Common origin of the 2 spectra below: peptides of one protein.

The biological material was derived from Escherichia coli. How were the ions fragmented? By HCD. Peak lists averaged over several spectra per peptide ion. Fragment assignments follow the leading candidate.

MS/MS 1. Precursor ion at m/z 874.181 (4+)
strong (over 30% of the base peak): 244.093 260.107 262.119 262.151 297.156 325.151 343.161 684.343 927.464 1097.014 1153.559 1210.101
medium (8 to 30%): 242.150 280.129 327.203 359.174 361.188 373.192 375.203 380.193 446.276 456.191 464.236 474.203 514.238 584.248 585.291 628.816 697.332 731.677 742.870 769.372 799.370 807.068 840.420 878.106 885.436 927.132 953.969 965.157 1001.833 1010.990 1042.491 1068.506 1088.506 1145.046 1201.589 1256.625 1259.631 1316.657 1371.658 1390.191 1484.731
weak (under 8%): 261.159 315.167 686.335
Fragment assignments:
mz,ion
242.150,internal-QL
244.093,b2
260.107,internal-MQ
261.159,internal-LF
262.119,internal-FN
262.151,y2
315.167,a3
325.151,b3-H2O
327.203,internal-NVL
343.161,b3
359.174,internal-VMQ
361.188,internal-FNV
373.192,internal-MQL
375.203,internal-LFN
456.191,b4-H2O
464.236,y8 2+
474.203,b4
514.238,y4
584.248,b5-H2O
628.816,y11 2+
684.343,y6
686.335,y12 2+
697.332,b6-H2O
731.677,y20 3+
742.870,y13 2+
769.372,y21 3+
799.370,y7
807.068,y22 3+
878.106,y24 3+
885.436,y16 2+
927.132,y25 3+
927.464,y8
953.969,y17 2+
1010.990,y18 2+
1042.491,y9
1068.506,y19 2+
1088.506,y20-NH3 2+
1097.014,y20 2+
1145.046,y21-NH3 2+
1153.559,y21 2+
1201.589,y22-NH3 2+
1210.101,y22 2+
1256.625,y11
1259.631,y23 2+
1316.657,y24 2+
1371.658,y12
1390.191,y25 2+
1484.731,y13
Potential peptides:
* ENVMQLFNVLLGDNHGLDIDTLDKDVAHDSR	almost certain

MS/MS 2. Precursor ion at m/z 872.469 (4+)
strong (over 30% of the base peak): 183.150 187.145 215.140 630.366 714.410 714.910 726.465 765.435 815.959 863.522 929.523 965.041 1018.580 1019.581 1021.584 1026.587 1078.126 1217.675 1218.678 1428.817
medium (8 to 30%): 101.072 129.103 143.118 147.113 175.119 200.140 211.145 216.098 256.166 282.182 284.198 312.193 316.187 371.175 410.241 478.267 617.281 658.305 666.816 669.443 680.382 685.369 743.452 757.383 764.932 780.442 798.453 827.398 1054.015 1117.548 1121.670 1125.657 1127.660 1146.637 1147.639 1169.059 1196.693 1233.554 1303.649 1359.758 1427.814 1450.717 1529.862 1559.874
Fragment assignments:
mz,ion
101.072,immonium Q
175.119,y1
200.140,y3-NH3 2+
617.281,b11 2+
658.305,b12-NH3 2+
666.816,b12 2+
669.443,y6
680.382,y12 2+
726.465,y7
757.383,b7
780.442,y14 2+
815.959,y15 2+
863.522,y8
929.523,y17 2+
965.041,y18 2+
1021.584,y19 2+
1026.587,y9
1078.126,y20 2+
1125.657,y10
1127.660,y21 2+
1196.693,y11
1233.554,b11
1359.758,y12
1559.874,y14
Potential peptides:
* EKANSNIC[Carbamidomethyl]TSQVLLANIASLYAVYHGPVGLKR	almost certain

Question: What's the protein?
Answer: Glycine dehydrogenase (decarboxylating) (gcvP, P33195).

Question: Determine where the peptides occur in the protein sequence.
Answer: EKANSNICTSQVLLANIASLYAVYHGPVGLKR (328-359), ENVMQLFNVLLGDNHGLDIDTLDKDVAHDSR (431-461).

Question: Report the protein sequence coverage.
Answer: 7%, that is 63 of 957 residues.